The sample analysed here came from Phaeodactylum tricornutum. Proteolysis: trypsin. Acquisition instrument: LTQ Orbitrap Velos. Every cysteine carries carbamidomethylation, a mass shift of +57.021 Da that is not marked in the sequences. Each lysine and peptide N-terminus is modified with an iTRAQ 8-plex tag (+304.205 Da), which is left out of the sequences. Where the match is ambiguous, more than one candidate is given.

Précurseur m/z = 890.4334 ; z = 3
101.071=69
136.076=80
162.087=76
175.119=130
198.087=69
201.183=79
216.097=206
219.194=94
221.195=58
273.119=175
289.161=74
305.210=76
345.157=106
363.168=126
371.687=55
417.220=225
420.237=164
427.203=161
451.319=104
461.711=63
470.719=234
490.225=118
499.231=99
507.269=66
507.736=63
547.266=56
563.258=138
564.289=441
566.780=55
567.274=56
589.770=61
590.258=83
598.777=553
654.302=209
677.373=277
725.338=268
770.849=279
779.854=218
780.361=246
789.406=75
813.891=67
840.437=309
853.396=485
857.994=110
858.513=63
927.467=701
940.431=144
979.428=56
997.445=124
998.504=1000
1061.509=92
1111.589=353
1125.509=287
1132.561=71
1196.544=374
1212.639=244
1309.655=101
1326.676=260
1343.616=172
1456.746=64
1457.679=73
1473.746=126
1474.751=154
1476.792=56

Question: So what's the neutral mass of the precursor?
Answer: The m/z less the proton mass (1.00728), all multiplied by 3, is 2668.278 Da.

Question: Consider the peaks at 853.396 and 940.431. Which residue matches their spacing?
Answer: The match is serine (S): gap 87.035, residue mass 87.032.

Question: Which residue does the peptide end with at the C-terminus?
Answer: The residue is arginine (R).

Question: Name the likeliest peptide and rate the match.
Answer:
* DSM[+15.9949]AQSGQAFNTLASYIFGANR - near certain, 99%

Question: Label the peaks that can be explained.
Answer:
ion	m/z
y9	998.504
y8	927.467
b5	853.396
y5	564.289
b9	1196.544
y10	1111.589
y7	840.437
b8	1125.509
y6	677.373
b4	725.338
y12	1326.676
y11	1212.639
y4	417.220
b3	654.302
int QS	216.097
int QSG	273.119
b10	1343.616
b1	420.237
y13 iso1	1474.751
b6	940.431
y1	175.119
int FNT	363.168
y13	1473.746
b7	997.445
int FNT-H2O	345.157
y12-NH3	1309.655
b8-CH4SO	1061.509
immonium Y	136.076
intact tag	305.210
b5-CH4SO	789.406
y2	289.161
b11	1457.679
int QS-H2O	198.087
immonium Q	101.071
b2	507.269
y13-NH3	1456.746
y5-NH3	547.266
b7-H2O	979.428

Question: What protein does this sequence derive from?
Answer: Uncharacterized protein (PHATRDRAFT_bd1699, B7S470), residues 264 to 285.